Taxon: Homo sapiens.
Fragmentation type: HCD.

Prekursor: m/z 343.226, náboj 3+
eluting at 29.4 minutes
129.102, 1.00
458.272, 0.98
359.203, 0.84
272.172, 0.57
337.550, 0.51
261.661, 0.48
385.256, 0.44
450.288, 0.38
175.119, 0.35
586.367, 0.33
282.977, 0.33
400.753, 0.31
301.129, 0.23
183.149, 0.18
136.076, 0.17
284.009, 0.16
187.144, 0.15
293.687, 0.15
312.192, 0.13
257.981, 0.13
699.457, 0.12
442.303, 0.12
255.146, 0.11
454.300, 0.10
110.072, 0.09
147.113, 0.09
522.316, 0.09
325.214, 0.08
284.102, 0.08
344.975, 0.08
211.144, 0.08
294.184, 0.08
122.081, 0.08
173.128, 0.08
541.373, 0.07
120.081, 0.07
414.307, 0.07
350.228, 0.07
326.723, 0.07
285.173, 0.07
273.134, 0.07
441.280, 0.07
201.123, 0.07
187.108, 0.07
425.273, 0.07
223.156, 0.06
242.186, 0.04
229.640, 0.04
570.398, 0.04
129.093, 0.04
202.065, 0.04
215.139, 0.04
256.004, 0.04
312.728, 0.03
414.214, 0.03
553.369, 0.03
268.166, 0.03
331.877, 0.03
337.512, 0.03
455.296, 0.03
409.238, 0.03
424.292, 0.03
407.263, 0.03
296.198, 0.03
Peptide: KVTLKVSPR (0.99)
Backbone bonds with an ion: 8 of 8
Taxon: Homo sapiens
Fragment assignments: {"173.13": "int. VT-CO", "175.12": "y1", "187.11": "int. VS", "187.14": "int. TL-CO", "201.12": "int. VT", "211.14": "b2-NH3", "215.14": "int. TL", "229.64": "y4^2", "242.19": "int. LK", "255.15": "y2-NH3", "272.17": "y2", "285.17": "y5-NH3^2", "293.69": "y5^2", "312.19": "b3-NH3", "326.72": "b6-NH3^2", "337.55": "p-NH3^3", "350.23": "y6^2", "359.20": "y3", "400.75": "y7^2", "414.31": "a4", "424.29": "b4-H2O", "425.27": "b4-NH3", "441.28": "y8-H2O^2", "442.30": "b4", "450.29": "y8^2", "458.27": "y4", "553.37": "b5-NH3", "570.40": "b5", "586.37": "y5", "699.46": "y6"}